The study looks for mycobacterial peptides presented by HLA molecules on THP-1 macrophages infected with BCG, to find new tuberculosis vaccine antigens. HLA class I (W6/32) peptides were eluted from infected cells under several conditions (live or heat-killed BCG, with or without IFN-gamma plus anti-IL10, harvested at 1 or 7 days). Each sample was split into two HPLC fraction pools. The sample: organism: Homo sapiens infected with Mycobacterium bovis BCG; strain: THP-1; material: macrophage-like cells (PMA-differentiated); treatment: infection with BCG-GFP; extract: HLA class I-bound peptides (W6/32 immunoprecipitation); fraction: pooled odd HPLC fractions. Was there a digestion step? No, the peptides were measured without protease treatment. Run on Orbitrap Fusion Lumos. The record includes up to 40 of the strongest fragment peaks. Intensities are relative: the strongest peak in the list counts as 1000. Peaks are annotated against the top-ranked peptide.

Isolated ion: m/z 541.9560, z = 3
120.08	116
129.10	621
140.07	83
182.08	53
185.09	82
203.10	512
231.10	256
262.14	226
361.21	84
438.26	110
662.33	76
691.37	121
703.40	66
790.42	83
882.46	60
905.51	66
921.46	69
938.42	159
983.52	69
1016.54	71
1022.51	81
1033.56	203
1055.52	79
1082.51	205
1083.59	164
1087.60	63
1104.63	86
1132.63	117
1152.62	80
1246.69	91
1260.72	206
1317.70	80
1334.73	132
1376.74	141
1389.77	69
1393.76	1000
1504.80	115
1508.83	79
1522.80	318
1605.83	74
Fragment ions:
120.08	imm(F)
203.10	a2
231.10	b2
262.14	y2
361.21	y3
662.33	b5
703.40	y6
921.46	b7
1022.51	b8
1246.69	y10
1376.74	y11-NH3
1393.76	y11
1504.80	y12-H2O
1522.80	y12
Ranking:
1. TEFQRMKTLQVKD	very high, 99%
Elemental formula: C70H118N20O22S
Intensity explained: 49%
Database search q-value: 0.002
From protein: Macrophage-expressed gene 1 protein (MPEG1, Q2M385)
Observed mass: 1622.846 Da